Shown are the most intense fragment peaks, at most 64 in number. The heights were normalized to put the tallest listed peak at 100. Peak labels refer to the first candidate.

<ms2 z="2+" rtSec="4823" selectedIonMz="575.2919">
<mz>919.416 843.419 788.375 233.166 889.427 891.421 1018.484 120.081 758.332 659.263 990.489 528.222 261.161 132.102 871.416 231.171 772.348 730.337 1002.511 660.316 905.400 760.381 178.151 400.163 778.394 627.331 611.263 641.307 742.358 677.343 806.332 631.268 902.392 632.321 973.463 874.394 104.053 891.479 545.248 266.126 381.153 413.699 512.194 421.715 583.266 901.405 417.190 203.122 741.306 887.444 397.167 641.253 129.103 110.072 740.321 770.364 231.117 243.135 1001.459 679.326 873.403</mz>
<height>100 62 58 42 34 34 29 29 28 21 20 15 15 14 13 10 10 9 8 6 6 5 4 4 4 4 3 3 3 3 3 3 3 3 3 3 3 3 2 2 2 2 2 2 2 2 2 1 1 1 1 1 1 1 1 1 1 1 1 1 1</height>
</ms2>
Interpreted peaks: y1 +L (132.10); y2 +V (231.17); y5 +HQM (627.33); y6 +D (742.36); y7 +F (889.43); y8 +L (1002.51); b2 +FL (261.16); b5 +FDH (660.32); b6 +Q (788.38); b7 +M (919.42); b8 +V (1018.48); y7-H2O (871.42); b6-H2O (770.36); b7-H2O (901.41); b7-NH3 (902.39); b8-NH3 (1001.46); a2 (233.17); a5 (632.32); a6 (760.38); a7 (891.42); a8 (990.49); internal MV-CO (203.12); internal MV (231.12); internal HQ (266.13); internal DHQ (381.15); internal HQM (397.17); internal FDH (400.16); internal DHQM (512.19); internal FDHQ (528.22); imm M (104.05); imm H (110.07); imm F (120.08)
Candidate sequences:
- FLFDHQMVL (near certain, 99%)
Formula: C55H80N12O13S
Monoisotopic mass: 1148.5689 Da
Matched intensity: 72%
Taxon: Homo sapiens
Measured neutral mass: 1148.569 Da

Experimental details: This sample is of Homo sapiens origin. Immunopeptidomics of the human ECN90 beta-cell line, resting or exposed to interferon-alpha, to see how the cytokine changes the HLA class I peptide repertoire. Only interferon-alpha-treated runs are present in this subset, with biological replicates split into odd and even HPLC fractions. HLA-I immunoprecipitation with W6/32 antibody, peptides eluted in 10% acetic acid, fractionated by RP-HPLC (odd/even pools), analysed on Ultimate 3000 RSLCnano with Fusion Lumos, C18 column, DDA, label-free. Conditions of this sample: strain: ECN90 beta-cell line; material: pancreatic beta cells; treatment: interferon-alpha; fraction: even HPLC fractions pool. Which protease was used? None; the peptides were measured undigested.